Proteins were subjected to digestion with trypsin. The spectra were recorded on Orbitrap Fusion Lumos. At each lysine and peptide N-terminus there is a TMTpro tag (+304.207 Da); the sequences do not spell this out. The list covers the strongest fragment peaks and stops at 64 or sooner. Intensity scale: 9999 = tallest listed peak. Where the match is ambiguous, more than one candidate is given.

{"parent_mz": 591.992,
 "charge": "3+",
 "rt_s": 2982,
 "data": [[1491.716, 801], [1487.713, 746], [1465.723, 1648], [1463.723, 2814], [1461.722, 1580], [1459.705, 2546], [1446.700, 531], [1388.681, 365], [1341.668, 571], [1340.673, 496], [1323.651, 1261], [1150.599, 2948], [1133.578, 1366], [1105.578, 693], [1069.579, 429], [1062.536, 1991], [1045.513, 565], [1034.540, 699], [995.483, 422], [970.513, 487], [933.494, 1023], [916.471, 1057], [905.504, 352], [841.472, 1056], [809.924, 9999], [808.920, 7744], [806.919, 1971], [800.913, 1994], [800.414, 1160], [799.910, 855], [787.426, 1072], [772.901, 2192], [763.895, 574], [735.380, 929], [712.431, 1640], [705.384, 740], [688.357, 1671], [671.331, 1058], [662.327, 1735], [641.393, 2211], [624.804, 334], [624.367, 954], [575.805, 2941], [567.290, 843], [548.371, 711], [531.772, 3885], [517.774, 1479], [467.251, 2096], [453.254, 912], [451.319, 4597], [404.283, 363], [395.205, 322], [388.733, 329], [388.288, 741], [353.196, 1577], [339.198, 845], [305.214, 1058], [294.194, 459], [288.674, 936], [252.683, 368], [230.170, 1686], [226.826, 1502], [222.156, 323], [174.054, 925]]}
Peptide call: RDEVEEAW(kyn)K
Probability correct: 0.90
Other possibilities: nothing close
Modifications: oxidation to kynurenine on W8
Calculated mass: 1772.9554 Da
Intensity explained: 38%
Bond coverage: 7 of 8
Order not shown by the fragments: R1-D2
Interpreted peaks: 288.674 b2^2+, 305.214 tag ion, 353.196 b3^2+, 451.319 y1, 467.251 b5^2+, 531.772 b6^2+, 567.290 b7^2+, 624.367 y2-17, 641.393 y2, 662.327 b8^2+, 688.357 b3-17, 705.384 b3, 712.431 y3, 787.426 b4-17, 841.472 y4, 905.504 a5, 916.471 b5-17, 933.494 b5, 970.513 y5, 1034.540 a6, 1045.513 b6-17, 1062.536 b6, 1069.579 y6, 1105.578 a7, 1133.578 b7, 1323.651 b8